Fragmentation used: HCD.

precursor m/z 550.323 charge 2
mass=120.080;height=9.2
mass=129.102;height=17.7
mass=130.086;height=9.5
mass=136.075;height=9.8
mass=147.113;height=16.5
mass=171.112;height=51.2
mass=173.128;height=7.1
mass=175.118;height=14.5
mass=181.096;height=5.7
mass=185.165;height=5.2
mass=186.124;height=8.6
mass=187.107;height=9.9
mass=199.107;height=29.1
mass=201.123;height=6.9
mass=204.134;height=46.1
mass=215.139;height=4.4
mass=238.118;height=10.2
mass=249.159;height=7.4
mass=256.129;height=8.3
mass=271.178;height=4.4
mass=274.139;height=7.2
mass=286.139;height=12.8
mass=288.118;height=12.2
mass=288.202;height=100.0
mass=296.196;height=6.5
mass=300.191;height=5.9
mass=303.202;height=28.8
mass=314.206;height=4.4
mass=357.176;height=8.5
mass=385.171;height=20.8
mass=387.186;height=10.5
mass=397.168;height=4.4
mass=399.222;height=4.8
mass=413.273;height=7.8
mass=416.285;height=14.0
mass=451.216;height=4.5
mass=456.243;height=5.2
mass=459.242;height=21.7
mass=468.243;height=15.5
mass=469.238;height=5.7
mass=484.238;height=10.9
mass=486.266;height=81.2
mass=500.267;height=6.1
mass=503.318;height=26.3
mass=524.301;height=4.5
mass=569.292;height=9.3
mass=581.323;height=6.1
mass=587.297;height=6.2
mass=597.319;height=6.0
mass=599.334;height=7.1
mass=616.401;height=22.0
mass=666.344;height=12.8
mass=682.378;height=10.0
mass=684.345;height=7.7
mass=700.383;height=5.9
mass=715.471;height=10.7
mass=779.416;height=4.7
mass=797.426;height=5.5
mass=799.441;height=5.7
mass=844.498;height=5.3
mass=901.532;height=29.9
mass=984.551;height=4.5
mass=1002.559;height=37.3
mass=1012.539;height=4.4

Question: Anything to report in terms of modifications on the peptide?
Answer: Nope.

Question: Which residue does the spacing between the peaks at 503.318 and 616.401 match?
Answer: Taking the difference yields 113.083, in agreement with leucine or isoleucine (L/I), residue mass 113.084.

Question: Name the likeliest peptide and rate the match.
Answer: PTGEVLSLVGK
Confidence: firm, 99%

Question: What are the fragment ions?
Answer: a2 171.112; y2 204.134; y9 901.532; b2 199.107; y3 303.202; y5 503.318; y6 616.401; b4 385.171; y1-H2O 129.102; y1 147.113; y4 416.285; b7-H2O 666.344; internal GEV 286.139; internal TGE 288.118; b5 484.238; y7 715.471; internal TGEV 387.186; b3-H2O 238.118; y2-NH3 187.107; y1-NH3 130.086; y2-H2O 186.124; a4 357.176; b3 256.129; internal VLSL 413.273; internal LS-CO 173.128; internal LS 201.123; internal LSL-H2O 296.196; b6 597.319; y6-NH3 2+ 300.191; b2-H2O 181.096; a5 456.243; internal GEVL 399.222; internal LSL 314.206

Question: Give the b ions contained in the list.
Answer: b2, b3, b4, b5 and b6.